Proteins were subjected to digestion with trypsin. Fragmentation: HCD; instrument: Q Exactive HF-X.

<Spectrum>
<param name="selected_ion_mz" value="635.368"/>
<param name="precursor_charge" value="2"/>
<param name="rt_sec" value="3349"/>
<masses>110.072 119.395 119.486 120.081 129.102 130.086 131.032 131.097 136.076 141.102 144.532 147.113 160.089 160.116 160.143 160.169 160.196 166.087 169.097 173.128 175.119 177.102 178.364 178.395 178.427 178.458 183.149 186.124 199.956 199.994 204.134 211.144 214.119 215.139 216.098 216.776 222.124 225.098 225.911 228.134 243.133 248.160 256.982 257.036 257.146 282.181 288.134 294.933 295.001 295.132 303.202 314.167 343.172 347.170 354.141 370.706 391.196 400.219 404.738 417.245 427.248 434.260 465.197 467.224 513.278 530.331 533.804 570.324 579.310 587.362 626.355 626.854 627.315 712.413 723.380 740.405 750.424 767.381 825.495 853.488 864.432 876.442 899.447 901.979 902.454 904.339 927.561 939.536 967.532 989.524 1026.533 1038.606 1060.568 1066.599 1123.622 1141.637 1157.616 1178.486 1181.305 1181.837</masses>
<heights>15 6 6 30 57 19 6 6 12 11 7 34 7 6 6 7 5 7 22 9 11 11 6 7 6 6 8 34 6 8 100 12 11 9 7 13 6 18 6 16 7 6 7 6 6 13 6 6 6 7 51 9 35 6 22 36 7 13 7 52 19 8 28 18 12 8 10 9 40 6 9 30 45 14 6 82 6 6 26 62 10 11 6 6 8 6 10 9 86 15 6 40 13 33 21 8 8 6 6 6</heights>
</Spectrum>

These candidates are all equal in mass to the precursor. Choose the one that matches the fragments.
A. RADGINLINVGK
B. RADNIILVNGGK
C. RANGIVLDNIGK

Answer: A, RADGINLINVGK. Matched b and y ions by option: 18 for A, 8 for B and 5 for C.

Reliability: confident
Annotation: 147.113 y1+; 204.134 y2+; 303.202 y3+; 417.245 y4+; 530.331 y5+; 927.561 y9+; 343.172 b3+; 513.278 b5+; 627.315 b6+; 314.167 b6++; 740.405 b7+; 370.706 b7++; 853.488 b8+; 427.248 b8++; 967.532 b9+; 1066.599 b10+; 533.804 b10++; 1123.622 b11+; 129.102 y1-H2O+; 130.086 y1-NH3+; 186.124 y2-H2O+; 400.219 y4-NH3+; 723.380 b7-NH3+; 712.413 a7+; 825.495 a8+; 939.536 a9+; 1038.606 a10+; 626.355 precursor-H2O++; 626.854 precursor-NH3++; 214.119 int NV; 228.134 int IN